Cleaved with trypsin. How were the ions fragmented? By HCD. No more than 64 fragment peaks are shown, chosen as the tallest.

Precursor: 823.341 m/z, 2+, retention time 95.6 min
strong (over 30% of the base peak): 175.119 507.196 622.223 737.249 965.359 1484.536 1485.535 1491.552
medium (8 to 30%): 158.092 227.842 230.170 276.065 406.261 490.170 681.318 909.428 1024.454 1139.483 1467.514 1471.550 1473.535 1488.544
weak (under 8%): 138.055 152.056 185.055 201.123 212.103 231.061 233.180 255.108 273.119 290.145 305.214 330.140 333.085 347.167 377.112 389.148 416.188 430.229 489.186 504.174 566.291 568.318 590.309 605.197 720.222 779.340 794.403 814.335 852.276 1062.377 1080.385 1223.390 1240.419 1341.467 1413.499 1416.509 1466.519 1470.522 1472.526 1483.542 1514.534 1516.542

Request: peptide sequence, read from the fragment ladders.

The precursor is at m/z 823.341, its charge is 2+, and its neutral mass is 1644.667 Da.

We read the y series from the C-terminus, starting from water plus a proton (19.018):
y1 175.119: +156.101 = R
y2 290.145: +115.026 = D
y3 347.167: +57.022 = G
y4 507.196: +160.029 = C(+57.02)
y5 622.223: +115.027 = D
y6 737.249: +115.026 = D
y7 852.276: +115.027 = D
y8 965.359: +113.083 = L/I
y9 1080.385: +115.026 = D
y10 1240.419: +160.034 = C(+57.02)
Remainder from the last y ion to MH+: 405.26 = T with the terminal +304.21

b ions in order from the N-terminus, measured from a proton (1.007):
b1 406.261: +405.254 = T with the terminal +304.21
b2 566.291: +160.030 = C(+57.02)
b3 681.318: +115.027 = D
b4 794.403: +113.085 = L/I
b5 909.428: +115.025 = D
b6 1024.454: +115.026 = D
b7 1139.483: +115.029 = D
b? 1471.550: +332.067 = a gap that this step does not resolve
Mass difference, last b ion to MH+ minus H2O: 156.11 = R

The sequence assigned to this spectrum is [+304.2071]-TC[+57.0215]DLDDDC[+57.0215]GDR, and its computed mass is 1644.668 Da. Note that the steps do not separate L from I.

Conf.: almost certain, 99%
Peak annotations: y1-NH3 (158.092); y1 (175.119); int. DD (231.061); y2-NH3 (273.119); int. C[+57.0215]D (276.065); y2 (290.145); tag ion (305.214); y3-NH3 (330.140); int. DC[+57.0215]G (333.085); y3 (347.167); int. C[+57.0215]DL (389.148); b1 (406.261); y4-H2O (489.186); y4-NH3 (490.170); int. C[+57.0215]DLD (504.174); y4 (507.196); b2 (566.291); y5-NH3 (605.197); y5 (622.223); b3 (681.318); y6-NH3 (720.222); y6 (737.249); b4 (794.403); prec-H2O^2 (814.335); y7 (852.276); b5 (909.428); y8 (965.359); b6 (1024.454); y9-H2O (1062.377); y9 (1080.385); b7 (1139.483); y10-NH3 (1223.390); y10 (1240.419); b10 (1471.550)